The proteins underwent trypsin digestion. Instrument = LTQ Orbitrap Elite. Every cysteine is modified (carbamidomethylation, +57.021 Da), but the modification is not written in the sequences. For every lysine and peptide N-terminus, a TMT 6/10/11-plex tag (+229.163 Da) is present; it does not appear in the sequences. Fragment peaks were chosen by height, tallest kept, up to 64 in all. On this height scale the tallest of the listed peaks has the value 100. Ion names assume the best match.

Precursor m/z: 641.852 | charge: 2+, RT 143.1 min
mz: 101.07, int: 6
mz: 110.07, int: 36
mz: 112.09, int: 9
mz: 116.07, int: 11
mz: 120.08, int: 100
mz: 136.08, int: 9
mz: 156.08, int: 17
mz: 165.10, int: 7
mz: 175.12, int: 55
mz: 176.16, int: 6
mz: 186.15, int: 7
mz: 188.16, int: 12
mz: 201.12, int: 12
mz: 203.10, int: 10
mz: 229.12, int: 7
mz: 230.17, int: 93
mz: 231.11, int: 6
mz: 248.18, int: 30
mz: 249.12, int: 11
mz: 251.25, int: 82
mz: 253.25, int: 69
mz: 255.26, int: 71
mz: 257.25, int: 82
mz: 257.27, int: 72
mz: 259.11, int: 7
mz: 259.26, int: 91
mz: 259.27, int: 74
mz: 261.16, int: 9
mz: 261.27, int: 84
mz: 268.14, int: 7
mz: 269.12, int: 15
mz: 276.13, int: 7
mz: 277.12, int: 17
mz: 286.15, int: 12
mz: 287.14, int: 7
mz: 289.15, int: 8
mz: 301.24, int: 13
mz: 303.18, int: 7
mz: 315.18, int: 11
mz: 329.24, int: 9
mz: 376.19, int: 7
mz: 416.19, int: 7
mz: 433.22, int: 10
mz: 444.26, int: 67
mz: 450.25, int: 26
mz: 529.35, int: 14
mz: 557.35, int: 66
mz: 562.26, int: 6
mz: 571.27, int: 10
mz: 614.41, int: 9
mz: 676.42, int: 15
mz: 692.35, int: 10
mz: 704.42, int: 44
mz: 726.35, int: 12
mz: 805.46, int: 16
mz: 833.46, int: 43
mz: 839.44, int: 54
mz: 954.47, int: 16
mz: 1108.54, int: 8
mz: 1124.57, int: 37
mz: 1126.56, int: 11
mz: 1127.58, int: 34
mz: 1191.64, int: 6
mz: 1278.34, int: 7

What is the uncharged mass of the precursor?
1281.689 Da, found by subtracting 1.00728 from the m/z and multiplying the difference by 2.

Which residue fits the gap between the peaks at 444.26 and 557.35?
Here the gap is 113.09, a match for leucine or isoleucine (L/I) with its residue mass of 113.08.

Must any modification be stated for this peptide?
No, none to report.

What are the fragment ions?
101.07  immonium Q
112.09  immonium R-17
120.08  immonium F
175.12  y1
230.17  intact tag
286.15  y2-17
301.24  a1
303.18  y2
329.24  b1
376.19  int. DLF
433.22  y3-17
444.26  b2
450.25  y3
529.35  a3
557.35  b3
562.26  y4-17
676.42  a4
704.42  b4
726.35  y5
805.46  a5
833.46  b5
839.44  y6
954.47  y7

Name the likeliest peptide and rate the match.
VDLFEFQR
Match confidence: 99%

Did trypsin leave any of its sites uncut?
No missed sites.

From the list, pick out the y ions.
y1, y2, y3, y5, y6 and y7.

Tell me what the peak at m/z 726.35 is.
You are looking at y5 at m/z 726.35, which corresponds to the last 5 residues (FEFQR), charge 1+.

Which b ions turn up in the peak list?
b1, b2, b3, b4 and b5.